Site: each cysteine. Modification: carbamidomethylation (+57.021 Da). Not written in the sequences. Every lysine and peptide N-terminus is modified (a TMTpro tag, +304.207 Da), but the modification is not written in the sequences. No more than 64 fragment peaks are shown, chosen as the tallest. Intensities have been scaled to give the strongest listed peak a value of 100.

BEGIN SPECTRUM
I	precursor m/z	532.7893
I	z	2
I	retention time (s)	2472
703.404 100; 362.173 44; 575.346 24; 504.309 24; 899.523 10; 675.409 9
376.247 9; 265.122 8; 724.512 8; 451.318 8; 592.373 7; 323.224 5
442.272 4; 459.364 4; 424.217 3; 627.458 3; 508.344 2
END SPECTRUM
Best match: AQAQPVM[Oxidation], probability 99%
Mods: oxidation on M7; Formula: C39[13C]7H78N10[15N]2O14S; Calculated monoisotopic mass: 1063.5657 Da; Explained intensity: 84%; Protein: ATP synthase peripheral stalk subunit b, mitochondrial (ATP5PB, P24539); Taxon: Homo sapiens; Order taken from the database: none
Interpreted peaks:
265.12	y_2 +VM[Oxidation]
362.17	y_3 +P
376.25	b_1 +A
504.31	b_2 +Q
575.35	b_3 +A
703.40	b_4 +Q
899.52	b_6 +PV
675.41	a_4

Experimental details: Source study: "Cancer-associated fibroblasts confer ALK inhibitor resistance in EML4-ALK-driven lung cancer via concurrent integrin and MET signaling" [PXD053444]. Origin (species): Homo sapiens. The sample: run type: fraction series; extract: whole proteome (no phospho-enrichment); tmt channels: vehicle (DMSO) or ALK inhibitor (AL1), monoculture or coculture with fibroblasts, 4 replicates each; fraction: 08. enzyme=trypsin. The instrument in this experiment was Q Exactive.